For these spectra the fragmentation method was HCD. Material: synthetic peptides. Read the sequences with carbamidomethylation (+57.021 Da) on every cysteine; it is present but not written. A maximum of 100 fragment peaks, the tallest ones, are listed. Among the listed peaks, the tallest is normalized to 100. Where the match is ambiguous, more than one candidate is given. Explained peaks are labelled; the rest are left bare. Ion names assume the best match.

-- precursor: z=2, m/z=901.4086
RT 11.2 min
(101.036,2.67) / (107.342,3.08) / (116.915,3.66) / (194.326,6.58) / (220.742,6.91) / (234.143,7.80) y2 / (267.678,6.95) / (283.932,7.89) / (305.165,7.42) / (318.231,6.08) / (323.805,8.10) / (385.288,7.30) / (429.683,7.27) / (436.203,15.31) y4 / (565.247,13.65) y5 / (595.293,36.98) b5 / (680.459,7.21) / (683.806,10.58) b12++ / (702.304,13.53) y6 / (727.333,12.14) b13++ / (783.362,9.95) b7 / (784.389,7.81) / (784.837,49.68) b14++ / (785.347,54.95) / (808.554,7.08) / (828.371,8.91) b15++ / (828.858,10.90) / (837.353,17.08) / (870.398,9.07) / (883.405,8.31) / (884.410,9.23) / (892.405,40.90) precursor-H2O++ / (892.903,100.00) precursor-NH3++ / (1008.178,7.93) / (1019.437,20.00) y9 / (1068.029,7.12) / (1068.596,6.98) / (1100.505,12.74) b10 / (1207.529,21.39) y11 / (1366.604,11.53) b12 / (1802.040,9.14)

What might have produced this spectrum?
RHSVDTSPGYHESDSK 99%

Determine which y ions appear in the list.
y2, y4, y5, y6, y9 and y11.

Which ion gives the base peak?
Assignment for m/z 892.903: precursor-NH3++, i.e. the whole peptide after loss of ammonia.

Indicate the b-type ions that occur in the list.
b5, b7, b10, b12, b13, b14 and b15.

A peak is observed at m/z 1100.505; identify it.
Assignment for m/z 1100.505: b10, i.e. the first 10 residues (RHSVDTSPGY), charge 1+.